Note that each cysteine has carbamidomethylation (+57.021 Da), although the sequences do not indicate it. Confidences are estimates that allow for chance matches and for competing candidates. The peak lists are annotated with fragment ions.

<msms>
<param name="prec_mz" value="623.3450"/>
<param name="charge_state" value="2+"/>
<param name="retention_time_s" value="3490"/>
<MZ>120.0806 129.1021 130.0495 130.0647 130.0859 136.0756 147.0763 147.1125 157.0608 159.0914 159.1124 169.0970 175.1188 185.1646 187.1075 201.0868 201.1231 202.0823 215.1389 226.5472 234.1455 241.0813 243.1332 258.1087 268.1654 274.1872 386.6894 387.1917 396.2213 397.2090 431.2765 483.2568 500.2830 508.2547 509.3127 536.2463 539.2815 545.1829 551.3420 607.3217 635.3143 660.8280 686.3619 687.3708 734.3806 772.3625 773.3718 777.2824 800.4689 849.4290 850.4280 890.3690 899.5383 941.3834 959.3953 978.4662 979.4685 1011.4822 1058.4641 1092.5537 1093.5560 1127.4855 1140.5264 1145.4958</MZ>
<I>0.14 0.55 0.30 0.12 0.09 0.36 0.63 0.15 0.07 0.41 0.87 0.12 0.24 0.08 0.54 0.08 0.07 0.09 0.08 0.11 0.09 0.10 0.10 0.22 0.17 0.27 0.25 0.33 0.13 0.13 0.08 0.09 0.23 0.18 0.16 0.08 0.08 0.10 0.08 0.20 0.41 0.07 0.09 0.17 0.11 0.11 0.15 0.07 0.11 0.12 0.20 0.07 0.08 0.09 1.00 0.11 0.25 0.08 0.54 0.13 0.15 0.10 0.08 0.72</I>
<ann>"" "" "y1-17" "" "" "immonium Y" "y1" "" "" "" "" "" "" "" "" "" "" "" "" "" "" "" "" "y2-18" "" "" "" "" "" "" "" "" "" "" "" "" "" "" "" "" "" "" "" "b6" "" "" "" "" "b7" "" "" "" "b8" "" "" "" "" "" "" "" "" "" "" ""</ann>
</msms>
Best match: KYPGIQLVAEQ
Confidence: 60%
Other candidates: none in contention
Observed mass: 1244.675 Da

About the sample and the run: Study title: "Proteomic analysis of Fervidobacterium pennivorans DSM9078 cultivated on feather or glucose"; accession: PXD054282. The sample material stems from Fervidobacterium pennivorans DSM 9078. Sample details: strain: DSM 9078; genome: CP003260. Proteolysis was carried out with trypsin. The instrument was Orbitrap Exploris 480.